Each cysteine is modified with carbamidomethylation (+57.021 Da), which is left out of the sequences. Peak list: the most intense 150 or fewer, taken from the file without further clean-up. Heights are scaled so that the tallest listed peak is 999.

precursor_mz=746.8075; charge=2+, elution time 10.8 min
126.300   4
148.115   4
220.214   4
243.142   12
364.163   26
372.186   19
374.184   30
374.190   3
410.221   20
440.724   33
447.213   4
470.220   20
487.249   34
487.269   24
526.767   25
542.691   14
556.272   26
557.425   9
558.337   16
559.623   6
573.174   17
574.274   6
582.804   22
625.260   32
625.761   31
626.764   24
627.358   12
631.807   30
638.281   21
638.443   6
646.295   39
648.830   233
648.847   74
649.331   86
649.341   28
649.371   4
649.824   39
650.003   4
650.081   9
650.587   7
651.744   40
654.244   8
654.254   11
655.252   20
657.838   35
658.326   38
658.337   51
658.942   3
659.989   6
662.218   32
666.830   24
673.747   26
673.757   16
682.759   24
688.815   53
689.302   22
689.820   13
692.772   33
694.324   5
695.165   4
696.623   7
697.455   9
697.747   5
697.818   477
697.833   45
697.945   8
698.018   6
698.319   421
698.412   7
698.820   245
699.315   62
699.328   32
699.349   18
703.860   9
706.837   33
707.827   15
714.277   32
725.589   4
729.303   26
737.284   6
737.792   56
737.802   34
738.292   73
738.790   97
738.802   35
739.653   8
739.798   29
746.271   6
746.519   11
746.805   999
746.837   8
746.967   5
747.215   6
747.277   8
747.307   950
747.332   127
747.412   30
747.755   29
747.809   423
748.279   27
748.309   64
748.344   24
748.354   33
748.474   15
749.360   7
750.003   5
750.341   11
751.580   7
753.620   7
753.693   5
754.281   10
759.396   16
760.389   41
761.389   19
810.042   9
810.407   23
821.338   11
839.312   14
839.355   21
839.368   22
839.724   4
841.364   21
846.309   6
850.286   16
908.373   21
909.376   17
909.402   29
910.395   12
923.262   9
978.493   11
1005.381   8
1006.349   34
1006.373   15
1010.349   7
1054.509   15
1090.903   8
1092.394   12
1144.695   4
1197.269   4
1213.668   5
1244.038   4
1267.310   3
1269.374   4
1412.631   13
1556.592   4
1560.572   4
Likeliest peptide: MLRRS(ph)DS(ph)PENK
Confidence: probable, 90%
Competing matches: none
Precursor error: +4.2 ppm; Cleavages seen: 4 of 10; Protein match: WW domain-containing adapter protein with coiled-coil (WAC, Q9BTA9); Protein positions: 58-68; Species: Homo sapiens; Neutral mass: 1491.600 Da
Explained peaks:
p++	746.81
p-H3PO4++	697.82
p-NH3++ 13C	738.79
p-NH3++	738.29
p-H2O++	737.80
y4	487.25
b7	1006.35
y5-H3PO4	556.27
b10++	673.75
b7-H3PO4	908.37
b6	839.36
y4-NH3	470.22
y3-H2O	372.19
b7-H3PO4 13C	909.38
y8	1092.39
y2-H2O	243.14
b6-H2O	821.34
y5	654.25

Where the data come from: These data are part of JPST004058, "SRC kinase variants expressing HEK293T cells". The sample was prepared from Homo sapiens. Sample details: strain: HEK293T; material: cell lysate; extract: TiO2 phosphopeptide enrichment. The proteins underwent trypsin digestion.